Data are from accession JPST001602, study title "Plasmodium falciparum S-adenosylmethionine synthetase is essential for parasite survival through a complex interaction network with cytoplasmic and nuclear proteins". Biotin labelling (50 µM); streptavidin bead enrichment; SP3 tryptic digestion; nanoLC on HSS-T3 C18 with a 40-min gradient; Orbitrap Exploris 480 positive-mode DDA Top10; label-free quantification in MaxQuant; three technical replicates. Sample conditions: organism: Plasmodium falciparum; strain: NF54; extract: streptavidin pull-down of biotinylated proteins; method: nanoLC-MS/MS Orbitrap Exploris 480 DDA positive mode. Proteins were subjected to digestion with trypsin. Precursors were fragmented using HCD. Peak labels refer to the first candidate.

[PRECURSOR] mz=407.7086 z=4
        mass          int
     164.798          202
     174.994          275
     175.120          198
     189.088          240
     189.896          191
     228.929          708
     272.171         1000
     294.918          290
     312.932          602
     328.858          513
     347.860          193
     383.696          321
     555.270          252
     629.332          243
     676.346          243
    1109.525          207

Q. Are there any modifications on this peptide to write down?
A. None to report.

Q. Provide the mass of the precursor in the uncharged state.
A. Using (m/z − 1.00728) × 4, the mass is 1626.805 Da.

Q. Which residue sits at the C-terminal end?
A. The residue is arginine (R).

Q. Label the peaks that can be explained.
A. 175.12: y1, 272.17: y2, 629.33: y5, 383.70: y6^2, 1109.53: y9, 555.27: y9^2, 676.35: y11^2

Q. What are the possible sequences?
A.
* LYNKDDIHEVEPR (confidence 99%)

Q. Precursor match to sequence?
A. The error is +3.1 ppm, given a calculated m/z of 407.7073.

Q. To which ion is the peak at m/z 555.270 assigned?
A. m/z 555.270 is labelled y9^2, which refers to the last 9 residues (DDIHEVEPR), charge 2+.

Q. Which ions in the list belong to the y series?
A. y1, y2, y5, y6, y9 and y11.